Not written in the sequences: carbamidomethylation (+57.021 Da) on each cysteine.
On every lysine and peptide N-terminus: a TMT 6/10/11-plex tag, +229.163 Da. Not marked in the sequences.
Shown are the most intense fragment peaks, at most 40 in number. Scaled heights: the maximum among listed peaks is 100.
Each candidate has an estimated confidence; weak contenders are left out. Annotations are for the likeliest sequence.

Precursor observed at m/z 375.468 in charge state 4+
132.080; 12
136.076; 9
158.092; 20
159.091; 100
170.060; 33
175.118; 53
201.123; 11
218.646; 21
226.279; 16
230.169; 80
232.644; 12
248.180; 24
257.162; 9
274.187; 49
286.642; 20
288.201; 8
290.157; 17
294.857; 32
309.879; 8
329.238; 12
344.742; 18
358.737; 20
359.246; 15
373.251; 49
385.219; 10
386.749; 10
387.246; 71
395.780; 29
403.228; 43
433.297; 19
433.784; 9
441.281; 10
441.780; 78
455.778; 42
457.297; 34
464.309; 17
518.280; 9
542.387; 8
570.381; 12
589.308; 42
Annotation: y1-NH3 = 158.09, Imm-W = 159.09, y1 = 175.12, cleaved tag = 230.17, y2-NH3 = 257.16, y2 = 274.19, y4-NH3++ = 286.64, b2++ = 358.74, y3-H2O = 385.22, b3++ = 387.25, y3 = 403.23, b4++ = 455.78, y4 = 589.31
Peptide call: EKGHWEVR
Conf.: very strong, 99%
Not ruled out: n/a
PTMs: only the fixed ones
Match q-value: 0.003
Neutral mass: 1497.843 Da

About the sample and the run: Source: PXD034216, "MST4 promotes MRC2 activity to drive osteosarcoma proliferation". The sample under study is from Homo sapiens. The sample: strain: SaOS-2; material: osteosarcoma cells; tmt mix: MST4 overexpression and empty vector control, three replicates each. The digestion used trypsin. Fragmentation by HCD; spectra measured on Orbitrap Fusion.